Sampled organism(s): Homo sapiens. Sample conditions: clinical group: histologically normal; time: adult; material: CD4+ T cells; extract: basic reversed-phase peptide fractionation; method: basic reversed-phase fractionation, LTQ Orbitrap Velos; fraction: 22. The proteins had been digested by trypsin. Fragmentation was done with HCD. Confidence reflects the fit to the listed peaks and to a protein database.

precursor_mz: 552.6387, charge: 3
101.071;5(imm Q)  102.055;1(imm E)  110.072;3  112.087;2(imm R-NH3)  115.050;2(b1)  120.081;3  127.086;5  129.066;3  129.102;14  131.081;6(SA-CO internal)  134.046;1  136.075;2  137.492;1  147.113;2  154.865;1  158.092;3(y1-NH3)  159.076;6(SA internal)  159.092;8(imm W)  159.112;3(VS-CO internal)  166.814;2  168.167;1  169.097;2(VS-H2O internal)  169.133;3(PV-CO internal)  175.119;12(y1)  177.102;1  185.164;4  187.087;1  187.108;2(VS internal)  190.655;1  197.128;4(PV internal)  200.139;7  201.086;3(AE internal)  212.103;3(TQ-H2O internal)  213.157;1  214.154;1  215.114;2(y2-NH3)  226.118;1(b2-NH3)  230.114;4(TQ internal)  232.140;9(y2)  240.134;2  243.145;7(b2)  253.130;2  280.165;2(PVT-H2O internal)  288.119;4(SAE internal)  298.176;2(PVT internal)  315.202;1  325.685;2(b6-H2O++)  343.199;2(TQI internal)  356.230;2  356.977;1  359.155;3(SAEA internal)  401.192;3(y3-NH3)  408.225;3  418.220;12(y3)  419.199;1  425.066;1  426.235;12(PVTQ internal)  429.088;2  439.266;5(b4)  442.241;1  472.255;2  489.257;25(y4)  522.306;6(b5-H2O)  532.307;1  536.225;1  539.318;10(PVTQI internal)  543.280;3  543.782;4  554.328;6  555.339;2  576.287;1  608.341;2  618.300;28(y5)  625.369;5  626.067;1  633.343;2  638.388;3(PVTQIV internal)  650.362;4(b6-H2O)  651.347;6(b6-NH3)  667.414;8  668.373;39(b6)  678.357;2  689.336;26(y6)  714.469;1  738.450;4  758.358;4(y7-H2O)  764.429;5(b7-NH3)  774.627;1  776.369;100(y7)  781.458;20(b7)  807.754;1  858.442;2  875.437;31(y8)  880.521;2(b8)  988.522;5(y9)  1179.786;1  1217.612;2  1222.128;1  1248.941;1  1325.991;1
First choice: (carb)-AKPVTQIVSAEAWGR (near certain)
Modifications: carbamylation on the N-terminus | Formula: C73H118N22O22 | Calculated monoisotopic mass: 1654.8791 Da | Explained intensity: 78% | Precursor neutral mass: 1654.894 Da | Order not shown by the fragments: P3-V4, T5-Q6